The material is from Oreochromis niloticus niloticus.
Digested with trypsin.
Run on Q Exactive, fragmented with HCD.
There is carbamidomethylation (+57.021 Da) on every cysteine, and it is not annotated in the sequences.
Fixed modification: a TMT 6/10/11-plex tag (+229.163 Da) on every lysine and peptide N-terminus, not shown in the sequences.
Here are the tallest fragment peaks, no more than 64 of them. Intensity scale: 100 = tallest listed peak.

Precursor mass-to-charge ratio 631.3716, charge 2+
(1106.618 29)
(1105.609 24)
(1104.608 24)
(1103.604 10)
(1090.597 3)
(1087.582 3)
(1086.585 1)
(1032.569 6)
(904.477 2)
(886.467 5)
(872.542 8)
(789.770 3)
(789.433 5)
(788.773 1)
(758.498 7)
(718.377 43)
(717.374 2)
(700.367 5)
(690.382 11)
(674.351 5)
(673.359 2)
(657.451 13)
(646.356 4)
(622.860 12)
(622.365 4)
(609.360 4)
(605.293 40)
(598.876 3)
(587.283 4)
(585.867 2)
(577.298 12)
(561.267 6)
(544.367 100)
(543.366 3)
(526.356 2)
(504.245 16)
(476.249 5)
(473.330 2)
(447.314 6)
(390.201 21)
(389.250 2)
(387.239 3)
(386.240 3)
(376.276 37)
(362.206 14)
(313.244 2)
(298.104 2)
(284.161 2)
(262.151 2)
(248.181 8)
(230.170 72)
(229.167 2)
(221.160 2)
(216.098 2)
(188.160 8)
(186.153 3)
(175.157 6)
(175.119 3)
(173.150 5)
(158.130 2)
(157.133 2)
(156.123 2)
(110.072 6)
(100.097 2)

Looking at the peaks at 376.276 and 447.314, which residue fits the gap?
Taking the difference yields 71.038, in agreement with alanine (A), residue mass 71.037.

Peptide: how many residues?
7 residues in total.

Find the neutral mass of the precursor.
Neutral mass = 2 × (m/z − 1.00728) = 1260.729 Da.

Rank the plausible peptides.
CNTLPAK
Assignment confidence: very high, 99%
Close rivals: none close

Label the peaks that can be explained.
{"y3": 544.37, "tag ion": 230.17, "b4": 718.38, "b3": 605.29, "y1": 376.28, "b1": 390.20, "b2": 504.25, "a1": 362.21, "y4": 657.45, "a3": 577.30, "precursor-NH3²⁺": 622.86, "a4": 690.38, "y6": 872.54, "y5": 758.50, "y2": 447.31, "a2": 476.25, "b6": 886.47, "b4-H2O": 700.37, "precursor-H2O²⁺": 622.37, "b3-H2O": 587.28, "y3-H2O": 526.36, "int. NT": 216.10}

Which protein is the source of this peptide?
Vacuolar protein sorting-associated protein 29 (VPS29, A0A669BQ79), residues 20 to 26.

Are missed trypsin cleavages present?
Missed sites: 0.

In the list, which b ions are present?
b1, b2, b3, b4 and b6.

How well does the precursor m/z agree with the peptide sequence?
Theory gives m/z 631.3706; the error is then +1.6 ppm.